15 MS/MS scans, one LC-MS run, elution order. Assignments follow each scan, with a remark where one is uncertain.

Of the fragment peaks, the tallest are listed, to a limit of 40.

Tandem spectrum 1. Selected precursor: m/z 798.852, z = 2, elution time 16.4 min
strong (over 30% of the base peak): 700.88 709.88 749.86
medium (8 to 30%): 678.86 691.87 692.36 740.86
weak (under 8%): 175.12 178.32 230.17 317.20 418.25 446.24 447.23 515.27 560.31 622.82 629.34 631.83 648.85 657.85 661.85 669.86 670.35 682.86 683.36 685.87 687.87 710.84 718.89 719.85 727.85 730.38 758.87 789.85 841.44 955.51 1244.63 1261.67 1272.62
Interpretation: [TMT6plex]-SES[Phospho]RTS[Phospho]LGSQR
Chance of being right: 85%
Alternatives: [TMT6plex]-SES[Phospho]RT[Phospho]SLGSQR, 10%
Labelled peaks under the best match:
749.86  p-H3PO4++
175.12  y(1)
446.24  b(2)
560.31  y(5)
230.17  tag ion
629.34  y(6)-H3PO4
447.23  y(4)
515.27  b(3)-H3PO4
730.38  y(7)-H3PO4
789.85  p-H2O++
317.20  b(1)
418.25  a(2)

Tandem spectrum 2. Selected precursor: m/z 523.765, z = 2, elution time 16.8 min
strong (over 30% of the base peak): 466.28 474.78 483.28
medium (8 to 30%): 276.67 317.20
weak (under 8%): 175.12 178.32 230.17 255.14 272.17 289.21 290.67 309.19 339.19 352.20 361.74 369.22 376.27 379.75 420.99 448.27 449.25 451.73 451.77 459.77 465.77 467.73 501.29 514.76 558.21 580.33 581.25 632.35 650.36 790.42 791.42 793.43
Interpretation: [TMT6plex]-SPS[Phospho]PPPR
Chance of being right: 95%
Labelled peaks:
474.78  p-H3PO4++
466.28  y(4)
483.28  b(3)-H3PO4
317.20  b(1)
230.17  tag ion
632.35  y(6)-H3PO4
352.20  y(3)-NH3
369.22  y(3)
175.12  y(1)
272.17  y(2)
289.21  a(1)
449.25  y(4)-NH3
581.25  b(3)
580.33  b(4)-H3PO4
514.76  p-H2O++
255.14  y(2)-NH3
448.27  y(4)-H2O

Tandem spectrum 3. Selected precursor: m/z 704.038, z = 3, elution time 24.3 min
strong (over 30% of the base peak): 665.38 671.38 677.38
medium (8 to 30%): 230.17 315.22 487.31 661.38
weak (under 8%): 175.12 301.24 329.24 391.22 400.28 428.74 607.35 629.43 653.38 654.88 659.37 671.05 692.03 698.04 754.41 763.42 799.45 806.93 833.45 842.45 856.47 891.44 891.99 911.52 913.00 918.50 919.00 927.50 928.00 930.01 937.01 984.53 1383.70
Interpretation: [TMT6plex]-VASPSQGQVGSSS[Phospho]PK[TMT6plex]R
Chance of being right: 75%
Alternatives: [TMT6plex]-VASPSQGQVGS[Phospho]SSPK[TMT6plex]R, 10%; [TMT6plex]-VASPSQGQVGSS[Phospho]SPK[TMT6plex]R, 10%
Labelled peaks under the best match:
315.22  y(3)++
487.31  b(3)
230.17  tag ion
698.04  p-H2O+++
329.24  b(1)
842.45  y(15)-H3PO4++
400.28  b(2)
763.42  y(13)-H3PO4++
984.53  b(8)
1383.70  b(13)-H3PO4
175.12  y(1)
301.24  a(1)
799.45  b(6)
806.93  y(14)-H3PO4++
856.47  b(7)
629.43  y(3)
891.44  y(15)++
653.38  b(5)-H2O
607.35  y(10)-H3PO4++

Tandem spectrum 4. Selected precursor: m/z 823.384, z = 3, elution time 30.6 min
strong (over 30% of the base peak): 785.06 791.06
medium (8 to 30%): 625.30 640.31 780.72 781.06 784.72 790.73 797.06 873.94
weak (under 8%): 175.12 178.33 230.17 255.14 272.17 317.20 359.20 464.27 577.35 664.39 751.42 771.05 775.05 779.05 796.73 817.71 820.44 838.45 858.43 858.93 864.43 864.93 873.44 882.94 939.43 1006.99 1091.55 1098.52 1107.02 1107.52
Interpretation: [TMT6plex]-SFISSSPSS[Phospho]PSRAQDHESPR
Chance of being right: 85%
Alternatives: [TMT6plex]-SFISSSPS[Phospho]SPSRAQDHESPR, 15%
Labelled peaks under the best match:
625.30  y(5)
790.73  p-H3PO4+++
640.31  y(11)++
873.94  b(15)-H3PO4++ 13C
838.45  b(6)
359.20  y(3)
464.27  b(2)
230.17  tag ion
873.44  b(15)-H3PO4++
577.35  b(3)
1091.55  b(9)-H3PO4
317.20  b(1)
664.39  b(4)
1098.52  b(19)-H3PO4++
939.43  y(8)
255.14  y(2)-NH3
272.17  y(2)
751.42  b(5)
820.44  b(6)-H2O
175.12  y(1)
817.71  p-NH3+++

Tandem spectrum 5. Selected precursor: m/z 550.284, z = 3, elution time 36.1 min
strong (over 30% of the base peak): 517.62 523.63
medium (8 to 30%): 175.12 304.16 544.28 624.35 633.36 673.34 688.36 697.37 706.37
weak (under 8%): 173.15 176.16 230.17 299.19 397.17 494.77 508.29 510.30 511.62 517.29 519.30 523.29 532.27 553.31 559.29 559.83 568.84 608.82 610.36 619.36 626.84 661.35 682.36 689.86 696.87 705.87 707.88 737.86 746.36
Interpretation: [TMT6plex]-S[Phospho]FSK[TMT6plex]EVEER
Chance of being right: 99%
Labelled peaks:
517.62  p-H3PO4+++
304.16  y(2)
544.28  p-H2O+++
175.12  y(1)
673.34  b(7)++
624.35  b(7)-H3PO4++
626.84  y(8)++
230.17  tag ion
559.29  b(5)++
510.30  b(5)-H3PO4++
532.27  y(4)
737.86  b(8)++
553.31  y(7)++
608.82  b(6)++
559.83  b(6)-H3PO4++
397.17  b(1)
494.77  b(4)++

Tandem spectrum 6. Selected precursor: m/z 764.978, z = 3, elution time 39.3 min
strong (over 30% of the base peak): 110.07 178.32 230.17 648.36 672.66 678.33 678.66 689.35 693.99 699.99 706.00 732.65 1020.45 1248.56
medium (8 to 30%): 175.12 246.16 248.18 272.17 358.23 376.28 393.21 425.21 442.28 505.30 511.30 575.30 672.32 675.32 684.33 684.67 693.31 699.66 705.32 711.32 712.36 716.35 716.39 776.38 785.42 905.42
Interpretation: [TMT6plex]-GAFS[Phospho]DSEDIDHHS[Phospho]LM[Oxidation]AR
Chance of being right: 65%
Alternatives: [TMT6plex]-GAFSDS[Phospho]EDIDHHS[Phospho]LM[Oxidation]AR, 30%
Labelled peaks under the best match:
110.07  H immonium
1020.45  b(8)-H3PO4
1248.56  b(10)-H3PO4
689.35  b(5)-H3PO4
230.17  tag ion
425.21  y(7)-H3PO4++
712.36  y(6)-H3PO4
175.12  y(1)
575.30  y(5)-H3PO4
358.23  b(2)
905.42  b(7)-H3PO4
505.30  b(3)
442.28  y(4)-CH4SO
776.38  b(6)-H3PO4
693.31  b(11)-H3PO4++
246.16  y(2)

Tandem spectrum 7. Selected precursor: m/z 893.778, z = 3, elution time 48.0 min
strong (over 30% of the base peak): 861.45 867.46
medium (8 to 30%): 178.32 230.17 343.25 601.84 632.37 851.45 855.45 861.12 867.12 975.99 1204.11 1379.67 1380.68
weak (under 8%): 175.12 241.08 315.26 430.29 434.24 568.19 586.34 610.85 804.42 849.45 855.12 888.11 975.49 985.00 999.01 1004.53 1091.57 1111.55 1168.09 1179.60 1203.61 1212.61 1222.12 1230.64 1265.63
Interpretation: [TMT6plex]-LSSS[Phospho]K[TMT6plex]SGDNSSSSLGDVVTGTR
Chance of being right: 45%
Alternatives: [TMT6plex]-LSS[Phospho]SK[TMT6plex]SGDNSSSSLGDVVTGTR, 35%; [TMT6plex]-LSSSK[TMT6plex]S[Phospho]GDNSSSSLGDVVTGTR, 15%
Labelled peaks under the best match:
861.12  p-H3PO4+++
230.17  tag ion
632.37  y(6)
601.84  b(8)-H3PO4++
1380.68  y(14) 13C
975.99  b(16)-H3PO4++ 13C
1379.67  y(14)
343.25  b(1)
975.49  b(16)-H3PO4++
888.11  p-NH3+++
804.42  y(8)
1091.57  y(11)
175.12  y(1)
430.29  b(2)
586.34  b(4)-H3PO4
1004.53  y(10)
315.26  a(1)
1265.63  y(13)
434.24  y(4)

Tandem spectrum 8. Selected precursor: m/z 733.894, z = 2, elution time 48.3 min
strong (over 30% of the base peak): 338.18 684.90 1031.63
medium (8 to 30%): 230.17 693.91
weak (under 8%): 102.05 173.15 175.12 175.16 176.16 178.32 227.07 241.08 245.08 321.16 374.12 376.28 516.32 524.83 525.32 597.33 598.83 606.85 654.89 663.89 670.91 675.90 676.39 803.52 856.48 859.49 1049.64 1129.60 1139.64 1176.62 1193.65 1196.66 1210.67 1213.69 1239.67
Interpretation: [TMT6plex]-S[Phospho]FK[TMT6plex]LDYR
Chance of being right: 98%
Labelled peaks:
684.90  p-H3PO4++
338.18  y(2)
1031.63  b(5)-H3PO4
230.17  tag ion
175.12  y(1)
516.32  b(5)-H3PO4++
321.16  y(2)-NH3
803.52  b(3)-H3PO4
1129.60  b(5)

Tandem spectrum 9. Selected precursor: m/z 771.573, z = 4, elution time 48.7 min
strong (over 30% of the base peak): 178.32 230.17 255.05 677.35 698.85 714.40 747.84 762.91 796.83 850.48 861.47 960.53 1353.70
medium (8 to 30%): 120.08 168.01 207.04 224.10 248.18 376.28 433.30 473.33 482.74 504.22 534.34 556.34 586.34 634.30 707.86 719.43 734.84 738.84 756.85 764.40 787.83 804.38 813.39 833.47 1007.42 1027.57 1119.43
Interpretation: [TMT6plex]-S[Phospho]RTLS[Phospho]QSSESGTLPSGPPGHTM[Oxidation]EVSC[Methylthio]
Chance of being right: 35%
Alternatives: [TMT6plex]-SRT[Phospho]LS[Phospho]QSSESGTLPSGPPGHTM[Oxidation]EVSC[Methylthio], 35%
Labelled peaks under the best match:
796.83  b(12)-H2O++
255.05  y(2)
230.17  tag ion
482.74  b(6)-H3PO4++
168.01  y(1)
556.34  b(3)-H3PO4
756.85  b(12)-H3PO4++
634.30  b(9)-H3PO4++
787.83  y(15)++
1119.43  y(10)
813.39  b(13)-H3PO4++

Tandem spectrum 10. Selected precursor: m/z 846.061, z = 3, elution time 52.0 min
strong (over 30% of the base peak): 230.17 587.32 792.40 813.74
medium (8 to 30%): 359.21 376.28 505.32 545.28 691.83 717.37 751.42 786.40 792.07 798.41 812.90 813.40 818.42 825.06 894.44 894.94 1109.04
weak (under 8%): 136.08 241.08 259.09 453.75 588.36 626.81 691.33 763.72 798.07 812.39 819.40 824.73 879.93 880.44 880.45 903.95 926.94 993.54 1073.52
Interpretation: [TMT6plex]-ELDYRNS[Phospho]YEIEYM[Oxidation]EK[TMT6plex]
Chance of being right: 99%
Labelled peaks:
587.32  b(3)
230.17  tag ion
825.06  p-CH4SO+++ 13C
376.28  y(1)
545.28  b(7)-H3PO4++
813.40  p-H3PO4+++
751.42  y(4)-CH4SO
505.32  y(2)
691.83  b(9)-H3PO4++ 13C
812.90  b(11)-H3PO4++ 13C
359.21  b(1)
824.73  p-CH4SO+++
588.36  y(3)-CH4SO
453.75  b(5)++
691.33  b(9)-H3PO4++
993.54  y(6)-CH4SO
626.81  b(8)-H3PO4++
812.39  b(11)-H3PO4++
136.08  Y immonium

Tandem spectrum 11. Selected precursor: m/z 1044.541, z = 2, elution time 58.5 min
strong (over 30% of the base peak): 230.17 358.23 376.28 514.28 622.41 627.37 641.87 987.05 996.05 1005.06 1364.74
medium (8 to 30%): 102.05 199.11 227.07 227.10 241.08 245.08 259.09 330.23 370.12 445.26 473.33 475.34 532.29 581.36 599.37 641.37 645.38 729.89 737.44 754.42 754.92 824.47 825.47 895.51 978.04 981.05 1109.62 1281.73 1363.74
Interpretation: [TMT6plex]-QSS[Phospho]LPGTGGVASDFVK[TMT6plex]
Chance of being right: 55%
Alternatives: [TMT6plex]-QSSLPGT[Phospho]GGVASDFVK[TMT6plex], 40%
Labelled peaks under the best match:
230.17  tag ion
376.28  y(1)
514.28  b(3)-H3PO4
622.41  y(3)
358.23  b(1)
627.37  b(4)-H3PO4
1363.74  y(12)
445.26  b(2)
475.34  y(2)
330.23  a(1)
895.51  y(6)
737.44  y(4)
824.47  y(5)

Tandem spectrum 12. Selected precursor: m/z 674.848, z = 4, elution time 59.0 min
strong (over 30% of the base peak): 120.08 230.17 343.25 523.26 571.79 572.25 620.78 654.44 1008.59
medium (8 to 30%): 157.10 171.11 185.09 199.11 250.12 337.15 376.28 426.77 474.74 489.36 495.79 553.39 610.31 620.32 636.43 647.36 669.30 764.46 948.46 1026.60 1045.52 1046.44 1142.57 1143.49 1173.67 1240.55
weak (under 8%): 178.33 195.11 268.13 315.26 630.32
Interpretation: [TMT6plex]-IPITPTSSFVSPPPPTAS[Phospho]PHSNR
Chance of being right: 85%
Alternatives: [TMT6plex]-IPITPTSSFVSPPPPT[Phospho]ASPHSNR, 5%
Labelled peaks under the best match:
654.44  b(4)
120.08  F immonium
523.26  y(10)-H3PO4++
571.79  y(11)-H3PO4++
1008.59  b(8)-H2O
620.78  y(11)++
572.25  y(10)++
230.17  tag ion
343.25  b(1)
669.30  y(12)++
610.31  y(5)
620.32  y(12)-H3PO4++
553.39  b(3)
1045.52  y(10)-H3PO4
948.46  y(9)-H3PO4
1142.57  y(11)-H3PO4
157.10  internal-SP-CO
1026.60  b(8)
474.74  y(9)-H3PO4++
1173.67  b(9)
1240.55  y(11)
1143.49  y(10)
185.09  internal-SP
636.43  b(4)-H2O
199.11  internal-TP
1046.44  y(9)
171.11  internal-TP-CO
315.26  a(1)
195.11  internal-PP

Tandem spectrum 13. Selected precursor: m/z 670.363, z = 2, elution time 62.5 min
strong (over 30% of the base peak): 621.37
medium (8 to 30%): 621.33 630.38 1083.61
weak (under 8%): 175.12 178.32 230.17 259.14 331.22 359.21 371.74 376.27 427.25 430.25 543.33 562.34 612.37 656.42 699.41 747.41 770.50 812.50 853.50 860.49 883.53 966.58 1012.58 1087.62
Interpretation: [TMT6plex]-EALIS[Phospho]QLTR
Chance of being right: 99%
Labelled peaks:
621.37  p-H3PO4++
883.53  y(8)-H3PO4
230.17  tag ion
543.33  b(3)
359.21  b(1)
853.50  b(6)-H3PO4
175.12  y(1)
430.25  b(2)
966.58  b(7)-H3PO4
812.50  y(7)-H3PO4
656.42  b(4)
259.14  y(2)-NH3
699.41  y(6)-H3PO4
331.22  a(1)

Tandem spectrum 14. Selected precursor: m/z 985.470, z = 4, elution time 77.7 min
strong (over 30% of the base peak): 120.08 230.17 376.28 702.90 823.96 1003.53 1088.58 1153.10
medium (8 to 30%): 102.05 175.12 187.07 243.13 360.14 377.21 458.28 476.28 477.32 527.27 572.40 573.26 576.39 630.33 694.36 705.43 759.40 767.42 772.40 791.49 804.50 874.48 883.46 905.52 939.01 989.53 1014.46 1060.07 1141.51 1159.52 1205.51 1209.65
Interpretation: [TMT6plex]-LDGDAAFQK[TMT6plex]ELTEELGELEASS[Phospho]DEEAM[Oxidation]VTTR
Chance of being right: 55%
Alternatives: [TMT6plex]-LDGDAAFQK[TMT6plex]ELTEELGELEAS[Phospho]SDEEAM[Oxidation]VTTR, 45%
Labelled peaks under the best match:
1003.53  b(14)++
1153.10  b(17)++
230.17  tag ion
1088.58  b(16)++
120.08  F immonium
823.96  b(11)++
702.90  b(9)++
767.42  b(10)++
939.01  b(13)++
772.40  b(6)
874.48  b(12)++
377.21  y(3)
1209.65  b(18)++
1060.07  b(15)++
175.12  y(1)
694.36  y(6)
630.33  b(4)
102.05  E immonium
243.13  internal-EL
476.28  y(4)
759.40  y(7)-CH4SO
360.14  internal-TEE
187.07  internal-DA
458.28  b(2)

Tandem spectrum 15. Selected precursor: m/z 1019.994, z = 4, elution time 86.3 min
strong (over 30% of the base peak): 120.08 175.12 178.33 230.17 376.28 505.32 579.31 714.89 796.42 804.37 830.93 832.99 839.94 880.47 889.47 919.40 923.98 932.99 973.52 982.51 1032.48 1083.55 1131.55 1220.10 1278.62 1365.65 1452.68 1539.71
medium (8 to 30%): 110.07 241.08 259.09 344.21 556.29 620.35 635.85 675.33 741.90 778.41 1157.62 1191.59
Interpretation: [TMT6plex]-NPDK[TMT6plex]EDLGTYSVSVSDTDGVSSSFVLDEEELER
Chance of being right: 50%
Alternatives: [TMT6plex]-NPDK[TMT6plex]EDIGTYSVSVSDTDGVSSSFVLDEEELER, 50%
Labelled peaks under the best match:
230.17  tag ion
923.98  b(13)-H2O++
839.94  b(11)++
1032.48  y(8)
932.99  b(13)++
830.93  b(11)-H2O++
1131.55  y(9)
1220.10  b(19)++
889.47  b(12)++
973.52  b(14)-H2O++
919.40  y(7)
579.31  b(6)++
796.42  b(10)++
1539.71  y(13)
120.08  F immonium
880.47  b(12)-H2O++
714.89  b(9)++
175.12  y(1)
1083.55  b(16)++
1278.62  y(10)
804.37  y(6)
1365.65  y(11)
1452.68  y(12)
344.21  b(1)
556.29  b(3)
1191.59  b(18)++
241.08  internal-EE-H2O
675.33  y(5)
259.09  internal-EE
1157.62  b(6)
635.85  b(7)++

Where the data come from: The sample comes from Mus musculus. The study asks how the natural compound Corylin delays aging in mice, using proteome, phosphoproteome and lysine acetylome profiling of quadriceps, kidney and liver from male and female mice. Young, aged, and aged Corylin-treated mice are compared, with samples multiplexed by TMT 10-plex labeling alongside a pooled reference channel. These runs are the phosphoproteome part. Recorded for this sample: strain: C57BL/6J; material: quadriceps muscle; extract: TiO2 phosphopeptide enrichment (acetyl-lysine flow-through); sex: female; mixed groups: young, aged, aged + Corylin, pooled reference. Proteolysis: trypsin. The data come from Orbitrap Fusion Lumos.